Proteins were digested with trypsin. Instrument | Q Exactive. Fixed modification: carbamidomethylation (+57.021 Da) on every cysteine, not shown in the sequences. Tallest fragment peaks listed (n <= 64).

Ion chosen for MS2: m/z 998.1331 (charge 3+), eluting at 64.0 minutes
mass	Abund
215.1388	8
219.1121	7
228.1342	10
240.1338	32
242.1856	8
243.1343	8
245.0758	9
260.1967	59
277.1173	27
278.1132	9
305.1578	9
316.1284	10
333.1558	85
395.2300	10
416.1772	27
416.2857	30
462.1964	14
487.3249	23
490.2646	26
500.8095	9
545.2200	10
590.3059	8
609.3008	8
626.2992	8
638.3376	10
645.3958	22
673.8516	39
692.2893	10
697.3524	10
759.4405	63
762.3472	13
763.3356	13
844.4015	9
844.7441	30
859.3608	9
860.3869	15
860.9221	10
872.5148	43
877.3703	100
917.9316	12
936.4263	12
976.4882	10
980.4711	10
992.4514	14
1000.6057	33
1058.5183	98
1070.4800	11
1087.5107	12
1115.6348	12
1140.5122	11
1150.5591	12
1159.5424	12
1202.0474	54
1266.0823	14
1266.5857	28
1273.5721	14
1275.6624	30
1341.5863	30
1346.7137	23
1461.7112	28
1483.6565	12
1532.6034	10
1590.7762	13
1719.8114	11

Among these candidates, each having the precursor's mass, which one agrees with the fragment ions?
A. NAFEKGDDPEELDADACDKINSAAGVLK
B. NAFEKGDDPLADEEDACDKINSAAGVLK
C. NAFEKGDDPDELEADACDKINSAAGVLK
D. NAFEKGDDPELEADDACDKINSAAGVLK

B (NAFEKGDDPLADEEDACDKINSAAGVLK). Tally of matched b and y ions: 22 for A, 27 for B, 23 for C and 22 for D.

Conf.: 99%
Peaks accounted for:
ion	m/z
y2	260.1967
y4	416.2857
y5	487.3249
y7	645.3958
y8	759.4405
y9	872.5148
y10	1000.6057
y10^2	500.8095
y11	1115.6348
y12	1275.6624
y12^2	638.3376
y13	1346.7137
y13^2	673.8516
y14	1461.7112
y15	1590.7762
y16	1719.8114
y17^2	917.9316
y20^2	1058.5183
y23^2	1202.0474
y24^2	1266.0823
b3	333.1558
b4	462.1964
b7	762.3472
b8	877.3703
b10	1087.5107
b12	1273.5721
b16^2	859.3608
y2-H2O	242.1856
b3-NH3	316.1284
b10-NH3	1070.4800
b11-H2O	1140.5122
a3	305.1578
precursor-NH3^3	992.4514
internal AF	219.1121
internal IN	228.1342
internal DE	245.0758
internal FE	277.1173
internal KGDD	416.1772
y24^2 iso1	1266.5857